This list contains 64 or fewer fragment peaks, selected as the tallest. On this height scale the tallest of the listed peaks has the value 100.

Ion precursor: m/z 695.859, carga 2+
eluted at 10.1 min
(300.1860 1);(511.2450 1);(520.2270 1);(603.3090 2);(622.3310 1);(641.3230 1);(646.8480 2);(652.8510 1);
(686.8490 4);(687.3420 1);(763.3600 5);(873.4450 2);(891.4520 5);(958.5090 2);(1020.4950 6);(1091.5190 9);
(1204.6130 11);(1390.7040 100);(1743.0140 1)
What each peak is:
300.1860 → b3
520.2270 → y5
622.3310 → b12^2
686.8490 → precursor-H2O^2
687.3420 → precursor-NH3^2
763.3600 → y7
873.4450 → y8-H2O
891.4520 → y8
958.5090 → b9
1020.4950 → y9
1091.5190 → y10
1204.6130 → y11
1390.7040 → precursor
Likeliest peptide: SVIAEKSRSPSTE - 0.99
Modifications: none
Chemical formula: C57H99N17O23
Intensity explained: 95%
Backbone bonds with an ion: 8 of 12
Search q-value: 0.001
Source protein: Beta-adducin (Add2, Q05764)
Protein positions: 522-534
Organism: Rattus norvegicus
Precursor neutral mass: 1389.703 Da

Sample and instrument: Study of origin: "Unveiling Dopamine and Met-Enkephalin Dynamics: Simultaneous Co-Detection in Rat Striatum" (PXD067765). The sample material stems from Rattus norvegicus. Released neuropeptides captured on C18 microbeads placed on striatal slices, eluted and analysed by nanoLC-nanoESI-TIMS-MS/MS on a Bruker timsTOF Pro 2. Recorded for this sample: material: striatal slice releasate; extract: C18 microbead capture. Digestion enzyme: none used. The data come from timsTOF Pro 2.